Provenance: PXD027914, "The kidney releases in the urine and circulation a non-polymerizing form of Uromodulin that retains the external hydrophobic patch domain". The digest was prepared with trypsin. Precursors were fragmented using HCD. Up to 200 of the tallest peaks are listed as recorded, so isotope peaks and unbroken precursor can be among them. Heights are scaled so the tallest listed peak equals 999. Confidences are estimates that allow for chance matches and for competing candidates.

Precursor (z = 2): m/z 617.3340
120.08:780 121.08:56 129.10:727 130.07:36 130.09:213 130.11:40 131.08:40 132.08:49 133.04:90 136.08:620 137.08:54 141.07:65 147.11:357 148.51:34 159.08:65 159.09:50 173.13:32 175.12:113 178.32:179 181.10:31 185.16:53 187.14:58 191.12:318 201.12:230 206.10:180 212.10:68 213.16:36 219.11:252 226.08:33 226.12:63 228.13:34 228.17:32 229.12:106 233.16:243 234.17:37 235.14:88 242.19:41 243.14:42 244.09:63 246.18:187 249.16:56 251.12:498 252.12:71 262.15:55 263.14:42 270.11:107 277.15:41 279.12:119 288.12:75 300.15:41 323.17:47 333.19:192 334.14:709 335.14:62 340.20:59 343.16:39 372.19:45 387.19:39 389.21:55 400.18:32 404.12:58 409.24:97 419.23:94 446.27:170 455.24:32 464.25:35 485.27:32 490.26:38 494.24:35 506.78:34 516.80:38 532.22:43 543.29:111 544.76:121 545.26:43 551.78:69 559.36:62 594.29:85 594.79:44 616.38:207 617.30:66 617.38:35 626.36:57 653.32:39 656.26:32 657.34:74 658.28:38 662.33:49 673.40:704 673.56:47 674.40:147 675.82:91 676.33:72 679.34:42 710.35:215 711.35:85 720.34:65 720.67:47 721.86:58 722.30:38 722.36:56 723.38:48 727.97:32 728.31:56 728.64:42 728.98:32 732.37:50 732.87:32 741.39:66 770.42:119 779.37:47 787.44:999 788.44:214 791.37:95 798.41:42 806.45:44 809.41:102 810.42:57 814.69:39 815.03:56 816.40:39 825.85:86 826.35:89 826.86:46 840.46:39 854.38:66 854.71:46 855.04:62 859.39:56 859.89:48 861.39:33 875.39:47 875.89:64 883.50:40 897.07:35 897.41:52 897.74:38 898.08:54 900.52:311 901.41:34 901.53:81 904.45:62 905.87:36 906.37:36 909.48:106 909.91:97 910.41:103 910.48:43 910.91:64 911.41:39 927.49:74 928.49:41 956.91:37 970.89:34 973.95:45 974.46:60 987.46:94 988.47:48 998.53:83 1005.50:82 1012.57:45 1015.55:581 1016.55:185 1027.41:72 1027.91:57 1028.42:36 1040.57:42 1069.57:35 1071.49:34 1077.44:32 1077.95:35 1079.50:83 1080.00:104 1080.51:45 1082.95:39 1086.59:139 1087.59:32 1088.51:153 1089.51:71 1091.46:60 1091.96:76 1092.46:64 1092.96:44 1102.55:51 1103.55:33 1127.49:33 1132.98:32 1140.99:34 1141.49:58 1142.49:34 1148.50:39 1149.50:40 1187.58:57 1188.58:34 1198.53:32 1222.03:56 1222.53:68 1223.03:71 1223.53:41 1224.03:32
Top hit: FADLNGGLIASR (prob. 99%)
Modifications: none; Elemental formula: C54H88N16O17; Matched intensity: 34%; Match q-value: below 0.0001; Order not shown by the fragments: none
Ions assigned:
120.08 Imm-F
121.08 Imm-F isotope
175.12 y1
191.12 a2
219.11 b2
228.13 internal GGL
262.15 y2
300.15 internal ADL
333.19 y3
334.14 b3
335.14 b3 isotope
343.16 internal DLN
400.18 internal DLNG
446.27 y4
559.36 y5
658.28 b7-NH3
673.40 y7
674.40 y7 isotope
770.42 y8-NH3
787.44 y8
788.44 y8 isotope
883.50 y9-NH3
900.52 y9
901.53 y9 isotope
998.53 y10-NH3
1015.55 y10
1016.55 y10 isotope
1069.57 y11-NH3
1086.59 y11
1087.59 y11 isotope